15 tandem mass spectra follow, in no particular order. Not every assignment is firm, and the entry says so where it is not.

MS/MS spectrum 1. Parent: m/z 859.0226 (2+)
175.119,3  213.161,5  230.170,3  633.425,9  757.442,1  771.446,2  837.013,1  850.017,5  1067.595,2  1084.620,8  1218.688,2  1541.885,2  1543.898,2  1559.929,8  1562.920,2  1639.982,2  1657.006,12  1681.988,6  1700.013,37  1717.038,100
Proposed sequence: [+229.1629]-LREEIVDK[+229.1629]TR
Estimated probability: 0.90
Modified residues: a TMT 6/10/11-plex tag on the N-terminus and a TMT 6/10/11-plex tag on K8
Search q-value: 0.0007
Ions assigned: 175.119 y1 +R, 633.425 y3 +K[+229.1629]T, 1218.688 y8, 757.442 b4, 1084.620 b7 +IVD, 1067.595 b7-NH3, 850.017 precursor-H2O++, 1717.038 precursor, 230.170 intact tag

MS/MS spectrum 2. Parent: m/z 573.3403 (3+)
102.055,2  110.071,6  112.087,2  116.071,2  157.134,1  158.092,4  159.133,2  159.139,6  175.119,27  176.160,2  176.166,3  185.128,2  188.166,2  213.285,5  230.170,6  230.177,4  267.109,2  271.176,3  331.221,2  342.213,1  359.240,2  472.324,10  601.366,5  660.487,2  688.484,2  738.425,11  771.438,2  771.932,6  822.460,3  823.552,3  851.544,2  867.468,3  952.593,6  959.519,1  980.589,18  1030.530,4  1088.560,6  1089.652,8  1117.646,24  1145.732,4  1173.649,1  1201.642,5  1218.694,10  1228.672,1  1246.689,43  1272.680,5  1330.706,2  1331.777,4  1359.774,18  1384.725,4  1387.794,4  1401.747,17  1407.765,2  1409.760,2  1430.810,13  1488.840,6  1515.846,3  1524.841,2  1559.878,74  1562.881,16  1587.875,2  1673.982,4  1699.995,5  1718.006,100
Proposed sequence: [+229.1629]-TK[+229.1629]YEHELALR
Estimated probability: 0.99
Modified residues: a TMT 6/10/11-plex tag on the N-terminus and a TMT 6/10/11-plex tag on K2
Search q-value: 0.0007
Ions assigned: 175.119 y1 +R, 359.240 y3 +AL, 472.324 y4 +L, 601.366 y5 +E, 738.425 y6 +H, 867.468 y7 +E, 1030.530 y8 +Y, 1387.794 y9 +K[+229.1629], 331.221 b1 +[+229.1629]-T, 688.484 b2 +K[+229.1629], 851.544 b3 +Y, 980.589 b4 +E, 1117.646 b5 +H, 1246.689 b6 +E, 1359.774 b7 +L, 1430.810 b8 +A, 158.092 y1-NH3, 271.176 y2-NH3, 342.213 y3-NH3, 1228.672 b6-H2O, 660.487 a2, 823.552 a3, 952.593 a4, 1089.652 a5, 1218.694 a6, 1331.777 a7, 1718.006 precursor, 102.055 imm E, 110.071 imm H, 112.087 imm R-NH3, 230.170 intact tag

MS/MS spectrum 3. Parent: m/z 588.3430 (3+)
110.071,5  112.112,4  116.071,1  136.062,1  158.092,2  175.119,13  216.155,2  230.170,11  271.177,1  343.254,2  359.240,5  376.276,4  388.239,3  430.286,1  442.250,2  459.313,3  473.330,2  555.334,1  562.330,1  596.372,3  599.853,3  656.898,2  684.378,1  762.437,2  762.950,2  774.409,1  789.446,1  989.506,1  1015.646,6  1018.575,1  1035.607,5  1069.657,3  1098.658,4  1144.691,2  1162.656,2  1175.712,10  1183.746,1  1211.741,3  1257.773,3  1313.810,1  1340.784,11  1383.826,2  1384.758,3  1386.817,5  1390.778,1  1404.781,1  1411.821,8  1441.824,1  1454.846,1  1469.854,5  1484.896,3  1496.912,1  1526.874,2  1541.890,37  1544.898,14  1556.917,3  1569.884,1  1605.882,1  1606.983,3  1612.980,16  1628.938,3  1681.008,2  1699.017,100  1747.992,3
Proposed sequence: [+229.1629]-M[+15.9949]ELEGK[+229.1629]LEALR
Estimated probability: 0.90
Modified residues: a TMT 6/10/11-plex tag on the N-terminus, oxidation on M1 and a TMT 6/10/11-plex tag on K6
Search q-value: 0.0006
Ions assigned: 175.119 y1 +R, 359.240 y3 +AL, 1015.646 y7, 1144.691 y8 +E, 1257.773 y9 +L, 1386.817 y10 +E, 1162.656 b6, 1404.781 b8 +LE, 158.092 y1-NH3, 271.177 y2-NH3, 442.250 b2-CH4SO, 555.334 b3-CH4SO, 684.378 b4-CH4SO, 1098.658 b6-CH4SO, 1211.741 b7-CH4SO, 1340.784 b8-CH4SO, 1411.821 b9-CH4SO, 230.170 intact tag

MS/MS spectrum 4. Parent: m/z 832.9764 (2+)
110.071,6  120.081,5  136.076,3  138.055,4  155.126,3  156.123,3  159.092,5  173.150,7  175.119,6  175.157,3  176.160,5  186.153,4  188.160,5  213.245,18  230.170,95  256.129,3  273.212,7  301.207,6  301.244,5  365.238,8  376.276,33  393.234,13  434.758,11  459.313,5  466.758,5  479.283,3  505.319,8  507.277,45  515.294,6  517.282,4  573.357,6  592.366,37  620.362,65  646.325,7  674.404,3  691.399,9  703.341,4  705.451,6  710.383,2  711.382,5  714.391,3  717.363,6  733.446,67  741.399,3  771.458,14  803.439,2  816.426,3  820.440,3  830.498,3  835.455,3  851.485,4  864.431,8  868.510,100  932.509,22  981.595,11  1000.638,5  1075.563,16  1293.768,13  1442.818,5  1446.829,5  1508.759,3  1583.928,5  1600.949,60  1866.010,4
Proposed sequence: [+229.1629]-YNILPPTNM[+15.9949]K[+229.1629]
Estimated probability: 0.99
Modified residues: a TMT 6/10/11-plex tag on the N-terminus, oxidation on M9 and a TMT 6/10/11-plex tag on K10
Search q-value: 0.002
Ions assigned: 376.276 y1 +K[+229.1629], 835.455 y5, 932.509 y6 +P, 466.758 y6++, 393.234 b1 +[+229.1629]-Y, 507.277 b2 +N, 620.362 b3 +I, 733.446 b4 +L, 830.498 b5 +P, 459.313 y2-CH4SO, 573.357 y3-CH4SO, 674.404 y4-CH4SO, 771.458 y5-CH4SO, 868.510 y6-CH4SO, 434.758 y6-CH4SO++, 981.595 y7-CH4SO, 365.238 a1, 479.283 a2, 592.366 a3, 705.451 a4, 136.076 imm Y, 230.170 intact tag

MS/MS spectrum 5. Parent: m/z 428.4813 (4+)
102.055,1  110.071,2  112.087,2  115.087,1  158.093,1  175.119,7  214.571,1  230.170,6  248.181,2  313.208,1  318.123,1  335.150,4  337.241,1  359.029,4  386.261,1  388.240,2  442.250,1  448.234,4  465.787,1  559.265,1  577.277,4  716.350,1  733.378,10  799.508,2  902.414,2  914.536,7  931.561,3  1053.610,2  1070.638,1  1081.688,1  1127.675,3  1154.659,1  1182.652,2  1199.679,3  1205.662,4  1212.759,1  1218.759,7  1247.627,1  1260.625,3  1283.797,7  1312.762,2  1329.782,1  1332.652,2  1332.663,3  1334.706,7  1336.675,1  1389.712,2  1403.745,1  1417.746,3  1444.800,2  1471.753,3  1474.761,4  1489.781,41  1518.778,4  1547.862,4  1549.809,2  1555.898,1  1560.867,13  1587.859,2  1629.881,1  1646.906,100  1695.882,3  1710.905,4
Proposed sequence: [+229.1629]-M[+15.9949]EK[+229.1629]DREIC[+57.0215]R
Estimated probability: 0.90
Modified residues: a TMT 6/10/11-plex tag on the N-terminus, oxidation on M1, a TMT 6/10/11-plex tag on K3 and carbamidomethylation on C8
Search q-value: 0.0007
Ions assigned: 175.119 y1 +R, 335.150 y2 +C[+57.0215], 448.234 y3 +I, 577.277 y4 +E, 733.378 y5 +R, 1205.662 y7 +K[+229.1629]D, 1334.706 y8 +E, 158.093 y1-NH3, 318.123 y2-NH3, 559.265 y4-H2O, 716.350 y5-NH3, 442.250 b2-CH4SO, 799.508 b3-CH4SO, 914.536 b4-CH4SO, 1070.638 b5-CH4SO, 1199.679 b6-CH4SO, 1312.762 b7-CH4SO, 1518.778 b8-H2O, 1710.905 precursor, 102.055 imm E, 112.087 imm R-NH3, 230.170 intact tag

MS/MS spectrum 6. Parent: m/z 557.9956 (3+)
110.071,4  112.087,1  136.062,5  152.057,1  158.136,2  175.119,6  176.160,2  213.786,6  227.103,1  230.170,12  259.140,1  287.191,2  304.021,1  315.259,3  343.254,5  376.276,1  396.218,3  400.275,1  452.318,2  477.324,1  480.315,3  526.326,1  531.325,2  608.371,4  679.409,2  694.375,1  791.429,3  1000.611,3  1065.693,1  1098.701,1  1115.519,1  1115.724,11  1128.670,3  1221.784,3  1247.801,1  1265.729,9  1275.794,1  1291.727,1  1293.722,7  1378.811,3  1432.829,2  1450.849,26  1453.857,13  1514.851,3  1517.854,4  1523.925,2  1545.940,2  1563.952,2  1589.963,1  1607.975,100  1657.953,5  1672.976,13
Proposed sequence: [+229.1629]-LHQAM[+15.9949]K[+229.1629]GVGTR
Estimated probability: 0.90
Modified residues: a TMT 6/10/11-plex tag on the N-terminus, oxidation on M5 and a TMT 6/10/11-plex tag on K6
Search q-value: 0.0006
Ions assigned: 175.119 y1 +R, 343.254 b1 +[+229.1629]-L, 480.315 b2 +H, 608.371 b3 +Q, 679.409 b4 +A, 259.140 y2-NH3, 1000.611 y8-CH4SO, 1128.670 y9-CH4SO, 1265.729 y10-CH4SO, 1275.794 b8-CH4SO, 1378.811 b9-H2O, 315.259 a1, 452.318 a2, 110.071 imm H, 112.087 imm R-NH3, 230.170 intact tag

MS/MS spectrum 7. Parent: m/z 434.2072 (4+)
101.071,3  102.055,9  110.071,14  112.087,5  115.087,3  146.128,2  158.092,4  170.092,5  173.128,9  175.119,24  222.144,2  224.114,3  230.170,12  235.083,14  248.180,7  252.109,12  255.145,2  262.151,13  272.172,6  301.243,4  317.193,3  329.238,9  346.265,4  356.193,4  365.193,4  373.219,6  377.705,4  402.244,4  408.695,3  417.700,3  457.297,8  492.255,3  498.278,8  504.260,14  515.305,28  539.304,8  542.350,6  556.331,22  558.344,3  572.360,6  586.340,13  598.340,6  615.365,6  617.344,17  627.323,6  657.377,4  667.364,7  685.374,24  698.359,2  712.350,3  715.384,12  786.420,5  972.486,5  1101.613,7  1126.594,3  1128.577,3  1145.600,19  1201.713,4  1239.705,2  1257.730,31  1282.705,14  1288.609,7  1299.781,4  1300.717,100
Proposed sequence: [+229.1629]-NMTVADSGTNHDSR
Estimated probability: 0.60
Ions assigned: 175.119 y1 +R, 262.151 y2 +S, 158.092 y1-NH3, 110.071 imm H, 112.087 imm R-NH3, 230.170 intact tag

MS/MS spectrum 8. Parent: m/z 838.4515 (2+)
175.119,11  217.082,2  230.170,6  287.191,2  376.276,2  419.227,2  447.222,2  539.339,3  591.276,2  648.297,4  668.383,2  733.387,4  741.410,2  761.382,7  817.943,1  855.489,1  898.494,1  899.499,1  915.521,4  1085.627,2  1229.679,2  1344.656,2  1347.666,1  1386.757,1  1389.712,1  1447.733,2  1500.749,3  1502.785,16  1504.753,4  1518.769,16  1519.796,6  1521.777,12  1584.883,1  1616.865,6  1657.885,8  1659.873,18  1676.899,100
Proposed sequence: [+229.1629]-GC[+57.0215]GSGLPGK[+229.1629]NDR
Estimated probability: 0.90
Modified residues: a TMT 6/10/11-plex tag on the N-terminus, carbamidomethylation on C2 and a TMT 6/10/11-plex tag on K9
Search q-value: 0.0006
Ions assigned: 175.119 y1 +R, 915.521 y6, 1085.627 y8 +GL, 1229.679 y10 +GS, 1389.712 y11 +C[+57.0215], 287.191 b1 +[+229.1629]-G, 447.222 b2 +C[+57.0215], 591.276 b4 +GS, 648.297 b5 +G, 761.382 b6 +L, 1386.757 b10, 898.494 y6-NH3, 419.227 a2, 733.387 a6, 230.170 intact tag, 899.499 y6-NH3 isotope

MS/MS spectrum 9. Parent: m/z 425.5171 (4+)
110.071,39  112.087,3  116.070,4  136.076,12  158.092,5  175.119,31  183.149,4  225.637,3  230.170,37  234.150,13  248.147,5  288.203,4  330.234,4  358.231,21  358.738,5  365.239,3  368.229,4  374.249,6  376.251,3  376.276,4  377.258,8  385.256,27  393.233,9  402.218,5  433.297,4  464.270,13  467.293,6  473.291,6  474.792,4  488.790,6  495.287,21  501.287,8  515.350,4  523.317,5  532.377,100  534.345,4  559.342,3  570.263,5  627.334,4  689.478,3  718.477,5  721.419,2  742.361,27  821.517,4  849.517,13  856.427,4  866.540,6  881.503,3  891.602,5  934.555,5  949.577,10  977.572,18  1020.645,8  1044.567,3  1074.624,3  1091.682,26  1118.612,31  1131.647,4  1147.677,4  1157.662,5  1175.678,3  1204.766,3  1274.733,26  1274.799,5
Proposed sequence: [+229.1629]-QHIAEK[+229.1629]TGK[+229.1629]
Estimated probability: 0.99
Modified residues: a TMT 6/10/11-plex tag on the N-terminus, a TMT 6/10/11-plex tag on K6 and a TMT 6/10/11-plex tag on K9
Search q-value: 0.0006
Ions assigned: 376.276 y1 +K[+229.1629], 433.297 y2 +G, 534.345 y3 +T, 891.602 y4 +K[+229.1629], 1020.645 y5 +E, 1091.682 y6 +A, 1204.766 y7 +I, 358.231 b1 +[+229.1629]-Q, 495.287 b2 +H, 248.147 b2++, 330.234 a1, 467.293 a2, 110.071 imm H, 230.170 intact tag

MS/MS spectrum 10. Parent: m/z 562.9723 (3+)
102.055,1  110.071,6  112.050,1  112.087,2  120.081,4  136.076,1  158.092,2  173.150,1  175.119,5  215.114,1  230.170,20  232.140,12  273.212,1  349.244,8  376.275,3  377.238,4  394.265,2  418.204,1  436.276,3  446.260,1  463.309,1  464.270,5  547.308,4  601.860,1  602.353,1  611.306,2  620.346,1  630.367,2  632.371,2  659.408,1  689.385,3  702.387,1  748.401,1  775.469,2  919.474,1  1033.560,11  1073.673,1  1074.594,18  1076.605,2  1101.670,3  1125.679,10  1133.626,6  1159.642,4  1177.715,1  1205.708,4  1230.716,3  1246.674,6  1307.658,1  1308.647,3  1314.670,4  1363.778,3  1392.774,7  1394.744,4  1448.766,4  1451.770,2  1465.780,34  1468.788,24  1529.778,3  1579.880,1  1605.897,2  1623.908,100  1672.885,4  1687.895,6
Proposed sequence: [+229.1629]-FSM[+15.9949]PGFK[+229.1629]GEGR
Estimated probability: 0.90
Modified residues: a TMT 6/10/11-plex tag on the N-terminus, oxidation on M3 and a TMT 6/10/11-plex tag on K7
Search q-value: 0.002
Ions assigned: 175.119 y1 +R, 232.140 y2 +G, 418.204 y4 +GE, 775.469 y5 +K[+229.1629], 1076.605 y8 +PGF, 377.238 b1 +[+229.1629]-F, 464.270 b2 +S, 611.306 b3 +M[+15.9949], 158.092 y1-NH3, 215.114 y2-NH3, 1159.642 y9-CH4SO, 1246.674 y10-CH4SO, 446.260 b2-H2O, 547.308 b3-CH4SO, 1205.708 b7-CH4SO, 349.244 a1, 436.276 a2, 102.055 imm E, 112.087 imm R-NH3, 120.081 imm F, 230.170 intact tag

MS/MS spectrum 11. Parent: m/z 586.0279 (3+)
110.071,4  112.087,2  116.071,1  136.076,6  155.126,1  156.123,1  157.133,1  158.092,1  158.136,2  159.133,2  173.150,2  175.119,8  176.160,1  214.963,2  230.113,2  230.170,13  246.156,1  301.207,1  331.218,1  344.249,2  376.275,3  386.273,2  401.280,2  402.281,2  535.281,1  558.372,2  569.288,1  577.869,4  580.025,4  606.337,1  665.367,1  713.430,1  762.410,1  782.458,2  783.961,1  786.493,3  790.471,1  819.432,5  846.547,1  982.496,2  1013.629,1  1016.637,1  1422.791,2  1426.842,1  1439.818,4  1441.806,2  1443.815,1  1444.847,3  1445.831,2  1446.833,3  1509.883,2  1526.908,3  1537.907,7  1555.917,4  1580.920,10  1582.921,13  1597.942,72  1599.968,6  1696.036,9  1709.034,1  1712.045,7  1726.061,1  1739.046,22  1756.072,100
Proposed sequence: [+229.1629]-TK[+229.1629]GTSSFGK[+229.1629]R
Estimated probability: 0.90
Modified residues: a TMT 6/10/11-plex tag on the N-terminus, a TMT 6/10/11-plex tag on K2 and a TMT 6/10/11-plex tag on K9
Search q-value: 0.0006
Ions assigned: 175.119 y1 +R, 713.430 y9++, 331.218 b1 +[+229.1629]-T, 846.547 b4 +K[+229.1629]GT, 158.092 y1-NH3, 580.025 precursor-H2O+++, 1756.072 precursor, 112.087 imm R-NH3, 230.170 intact tag

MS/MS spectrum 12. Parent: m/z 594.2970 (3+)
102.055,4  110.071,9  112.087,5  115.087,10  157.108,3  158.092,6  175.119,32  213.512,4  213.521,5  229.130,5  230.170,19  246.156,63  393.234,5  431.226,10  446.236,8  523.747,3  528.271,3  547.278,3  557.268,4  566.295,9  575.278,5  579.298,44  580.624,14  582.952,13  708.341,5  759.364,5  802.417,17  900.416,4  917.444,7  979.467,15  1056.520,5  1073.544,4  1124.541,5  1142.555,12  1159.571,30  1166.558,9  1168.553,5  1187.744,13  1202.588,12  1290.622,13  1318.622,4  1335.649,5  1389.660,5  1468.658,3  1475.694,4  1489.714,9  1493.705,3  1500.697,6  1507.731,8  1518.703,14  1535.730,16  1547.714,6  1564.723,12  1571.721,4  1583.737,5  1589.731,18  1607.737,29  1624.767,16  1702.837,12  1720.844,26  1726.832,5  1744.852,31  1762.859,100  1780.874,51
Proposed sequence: [+229.1629]-YADERDRAEAEAR
Estimated probability: 0.99
Modified residues: a TMT 6/10/11-plex tag on the N-terminus
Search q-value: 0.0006
Ions assigned: 175.119 y1 +R, 246.156 y2 +A, 446.236 y4 +AE, 575.278 y5 +E, 802.417 y7 +RA, 917.444 y8 +D, 1073.544 y9 +R, 1202.588 y10 +E, 393.234 b1 +[+229.1629]-Y, 579.298 b3 +AD, 708.341 b4 +E, 979.467 b6 +RD, 1335.649 b9 +RAE, 1535.730 b11 +AE, 157.108 y1-H2O, 158.092 y1-NH3, 229.130 y2-NH3, 557.268 y5-H2O, 900.416 y8-NH3, 1056.520 y9-NH3, 528.271 y9-H2O++, 1318.622 b9-NH3, 1389.660 b10-NH3, 1518.703 b11-NH3, 759.364 b11-H2O++, 1589.731 b12-NH3, 1507.731 a11, 1780.874 precursor, 102.055 imm E, 112.087 imm R-NH3, 230.170 intact tag

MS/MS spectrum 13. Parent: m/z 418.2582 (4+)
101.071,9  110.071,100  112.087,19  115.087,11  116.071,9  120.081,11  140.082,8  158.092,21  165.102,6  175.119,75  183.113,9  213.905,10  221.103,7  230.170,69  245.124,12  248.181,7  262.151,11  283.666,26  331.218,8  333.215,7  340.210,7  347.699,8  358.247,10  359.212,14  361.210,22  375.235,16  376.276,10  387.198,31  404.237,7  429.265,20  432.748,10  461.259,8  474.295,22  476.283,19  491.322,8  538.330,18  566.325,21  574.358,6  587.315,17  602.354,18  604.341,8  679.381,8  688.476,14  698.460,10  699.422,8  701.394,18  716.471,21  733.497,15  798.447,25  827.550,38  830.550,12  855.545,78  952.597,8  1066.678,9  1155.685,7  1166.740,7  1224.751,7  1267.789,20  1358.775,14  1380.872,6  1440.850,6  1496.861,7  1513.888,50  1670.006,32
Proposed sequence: [+229.1629]-EK[+229.1629]RPPQTLSR
Estimated probability: 0.99
Modified residues: a TMT 6/10/11-plex tag on the N-terminus and a TMT 6/10/11-plex tag on K2
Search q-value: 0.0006
Ions assigned: 175.119 y1 +R, 262.151 y2 +S, 375.235 y3 +L, 476.283 y4 +T, 604.341 y5 +Q, 701.394 y6 +P, 798.447 y7 +P, 359.212 b1 +[+229.1629]-E, 716.471 b2 +K[+229.1629], 1066.678 b5 +RPP, 158.092 y1-NH3, 245.124 y2-NH3, 587.315 y5-NH3, 698.460 b2-H2O, 855.545 b3-NH3, 952.597 b4-NH3, 331.218 a1, 688.476 a2, 1670.006 precursor, 101.071 imm Q, 112.087 imm R-NH3, 230.170 intact tag

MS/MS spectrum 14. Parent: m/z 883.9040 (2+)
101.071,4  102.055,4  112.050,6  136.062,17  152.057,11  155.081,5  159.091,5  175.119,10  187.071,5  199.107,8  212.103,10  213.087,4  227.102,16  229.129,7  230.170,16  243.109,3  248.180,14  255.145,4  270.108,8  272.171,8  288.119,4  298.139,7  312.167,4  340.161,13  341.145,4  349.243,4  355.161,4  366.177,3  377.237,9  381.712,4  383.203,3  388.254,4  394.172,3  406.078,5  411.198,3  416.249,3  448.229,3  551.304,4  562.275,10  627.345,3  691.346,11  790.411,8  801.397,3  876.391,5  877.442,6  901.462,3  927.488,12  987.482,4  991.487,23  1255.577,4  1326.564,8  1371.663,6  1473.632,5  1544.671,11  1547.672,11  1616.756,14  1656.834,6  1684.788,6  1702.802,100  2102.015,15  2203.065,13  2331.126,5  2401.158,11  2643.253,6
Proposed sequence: [+229.1629]-FSSYSQM[+15.9949]ENWSR
Estimated probability: 0.90
Modified residues: a TMT 6/10/11-plex tag on the N-terminus and oxidation on M7
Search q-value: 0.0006
Ions assigned: 175.119 y1 +R, 448.229 y3 +WS, 562.275 y4 +N, 377.237 b1 +[+229.1629]-F, 551.304 b3 +SS, 801.397 b5 +YS, 1326.564 y11-CH4SO, 1255.577 b9-CH4SO, 349.243 a1, 101.071 imm Q, 102.055 imm E, 159.091 imm W, 230.170 intact tag

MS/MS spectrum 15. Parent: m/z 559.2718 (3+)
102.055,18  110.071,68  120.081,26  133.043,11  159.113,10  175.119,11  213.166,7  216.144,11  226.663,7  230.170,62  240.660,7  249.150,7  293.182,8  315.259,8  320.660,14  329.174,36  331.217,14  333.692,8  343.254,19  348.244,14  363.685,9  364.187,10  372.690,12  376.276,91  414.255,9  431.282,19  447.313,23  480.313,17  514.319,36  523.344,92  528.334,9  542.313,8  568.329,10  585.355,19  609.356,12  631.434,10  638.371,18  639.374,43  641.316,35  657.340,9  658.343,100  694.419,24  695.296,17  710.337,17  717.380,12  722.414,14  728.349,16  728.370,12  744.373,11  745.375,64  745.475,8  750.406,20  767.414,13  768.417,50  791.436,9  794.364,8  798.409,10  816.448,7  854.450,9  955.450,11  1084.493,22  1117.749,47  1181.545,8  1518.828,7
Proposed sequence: [+229.1629]-IGQGHC[+57.0215]VSGMGMGR
Estimated probability: 0.90
Modified residues: a TMT 6/10/11-plex tag on the N-terminus and carbamidomethylation on C6
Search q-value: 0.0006
Ions assigned: 175.119 y1 +R, 695.296 y7, 794.364 y8 +V, 343.254 b1 +[+229.1629]-I, 528.334 b3 +GQ, 585.355 b4 +G, 722.414 b5 +H, 568.329 b4-NH3, 315.259 a1, 694.419 a5, 110.071 imm H, 133.043 imm C(cam), 230.170 intact tag

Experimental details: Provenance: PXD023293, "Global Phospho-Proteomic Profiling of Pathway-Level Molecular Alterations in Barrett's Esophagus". The sample comes from Homo sapiens. Enzyme used for proteolysis: trypsin. Instrument for these spectra: Q Exactive HF-X. Fragment m/z values are singly charged equivalents where a charge could be assigned, and as recorded otherwise.